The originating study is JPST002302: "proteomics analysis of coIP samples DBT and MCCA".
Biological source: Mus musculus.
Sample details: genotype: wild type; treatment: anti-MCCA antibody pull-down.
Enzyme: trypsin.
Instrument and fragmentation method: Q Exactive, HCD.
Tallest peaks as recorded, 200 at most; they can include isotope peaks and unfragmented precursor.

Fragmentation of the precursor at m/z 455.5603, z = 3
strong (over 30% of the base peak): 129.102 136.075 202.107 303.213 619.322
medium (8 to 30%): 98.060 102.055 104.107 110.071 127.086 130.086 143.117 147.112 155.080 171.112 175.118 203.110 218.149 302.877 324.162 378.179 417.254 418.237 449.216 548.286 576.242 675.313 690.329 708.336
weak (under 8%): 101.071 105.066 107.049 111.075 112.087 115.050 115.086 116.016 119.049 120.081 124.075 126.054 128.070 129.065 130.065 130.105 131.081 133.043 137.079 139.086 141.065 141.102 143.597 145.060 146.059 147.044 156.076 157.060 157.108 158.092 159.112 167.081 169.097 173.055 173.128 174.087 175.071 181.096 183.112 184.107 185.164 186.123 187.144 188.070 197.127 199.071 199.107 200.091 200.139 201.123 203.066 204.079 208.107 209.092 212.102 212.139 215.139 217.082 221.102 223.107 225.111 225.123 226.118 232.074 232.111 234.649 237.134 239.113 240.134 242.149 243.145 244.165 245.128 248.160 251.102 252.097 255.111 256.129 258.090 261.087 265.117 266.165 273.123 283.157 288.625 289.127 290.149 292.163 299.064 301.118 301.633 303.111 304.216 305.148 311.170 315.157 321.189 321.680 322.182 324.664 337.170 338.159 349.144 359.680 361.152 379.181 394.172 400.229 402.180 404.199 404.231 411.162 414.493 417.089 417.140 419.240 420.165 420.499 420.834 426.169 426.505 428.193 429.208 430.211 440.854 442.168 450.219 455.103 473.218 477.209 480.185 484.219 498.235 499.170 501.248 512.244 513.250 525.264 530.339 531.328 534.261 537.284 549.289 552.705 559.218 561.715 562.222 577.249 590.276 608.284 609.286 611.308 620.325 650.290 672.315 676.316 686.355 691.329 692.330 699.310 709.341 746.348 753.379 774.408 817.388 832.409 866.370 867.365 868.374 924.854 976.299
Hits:
* DGAK[Carbamidomethyl]M[Oxidation]VAAVAC[Carbamidomethyl]AK (50%)
* [Carbamidomethyl]-DGAKM[Oxidation]VAAVAC[Carbamidomethyl]AK (20%)
* something unlisted (30%)
Assigned peaks under the best match: 129.102 y1-H2O, 130.086 y1-NH3, 130.105 y1-H2O 13C, 133.043 imm C(cam), 145.060 a2, 147.112 y1, 173.055 b2, 200.139 y2-H2O, 201.123 y2-NH3, 218.149 y2, 225.111 y4 2+, 288.625 b5 2+, 289.127 b5 2+ 13C, 337.170 y7-NH3 2+, 338.159 b6 2+, 361.152 y3-NH3, 378.179 y3, 379.181 y3 13C, 429.208 b4, 449.216 y4, 450.219 y4 13C, 512.244 b5-CH4SO, 513.250 b5-CH4SO 13C, 548.286 y5, 549.289 y5 13C, 559.218 b5-NH3, 576.242 b5, 577.249 b5 13C, 611.308 b6-CH4SO, 619.322 y6, 620.325 y6 13C, 675.313 b6, 676.316 b6 13C, 746.348 b7, 817.388 b8